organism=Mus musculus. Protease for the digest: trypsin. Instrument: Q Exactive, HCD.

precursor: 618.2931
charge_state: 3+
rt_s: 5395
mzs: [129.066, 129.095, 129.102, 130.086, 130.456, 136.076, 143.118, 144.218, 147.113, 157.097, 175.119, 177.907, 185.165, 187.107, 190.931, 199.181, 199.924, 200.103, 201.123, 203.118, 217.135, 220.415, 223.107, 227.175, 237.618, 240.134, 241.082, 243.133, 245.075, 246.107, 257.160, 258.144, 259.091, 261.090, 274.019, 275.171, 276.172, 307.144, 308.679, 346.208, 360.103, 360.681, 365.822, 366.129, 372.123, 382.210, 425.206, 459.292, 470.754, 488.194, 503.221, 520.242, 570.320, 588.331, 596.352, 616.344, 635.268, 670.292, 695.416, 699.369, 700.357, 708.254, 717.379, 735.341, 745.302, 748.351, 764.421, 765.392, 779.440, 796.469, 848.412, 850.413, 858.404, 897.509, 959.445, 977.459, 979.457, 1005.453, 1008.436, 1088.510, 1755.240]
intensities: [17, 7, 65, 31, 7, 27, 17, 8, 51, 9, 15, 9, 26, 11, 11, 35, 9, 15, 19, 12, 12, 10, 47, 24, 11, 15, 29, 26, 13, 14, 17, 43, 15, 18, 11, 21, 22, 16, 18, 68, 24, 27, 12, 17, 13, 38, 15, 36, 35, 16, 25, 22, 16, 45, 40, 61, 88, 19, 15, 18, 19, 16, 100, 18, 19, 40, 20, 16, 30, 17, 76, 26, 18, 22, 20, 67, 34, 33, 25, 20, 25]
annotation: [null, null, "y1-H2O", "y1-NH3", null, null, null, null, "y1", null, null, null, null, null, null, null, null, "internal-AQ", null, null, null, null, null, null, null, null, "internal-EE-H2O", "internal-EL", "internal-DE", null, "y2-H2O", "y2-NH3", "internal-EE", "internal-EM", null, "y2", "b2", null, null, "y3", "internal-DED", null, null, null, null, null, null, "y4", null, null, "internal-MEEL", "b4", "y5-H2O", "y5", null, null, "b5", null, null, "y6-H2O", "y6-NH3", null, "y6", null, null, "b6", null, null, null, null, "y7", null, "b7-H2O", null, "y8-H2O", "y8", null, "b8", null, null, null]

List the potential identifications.
FKDEDLQEMEELAQK [0.99]

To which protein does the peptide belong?
MAGUK p55 subfamily member 4 (Mpp4, Q6P7F1), residues 571 to 585.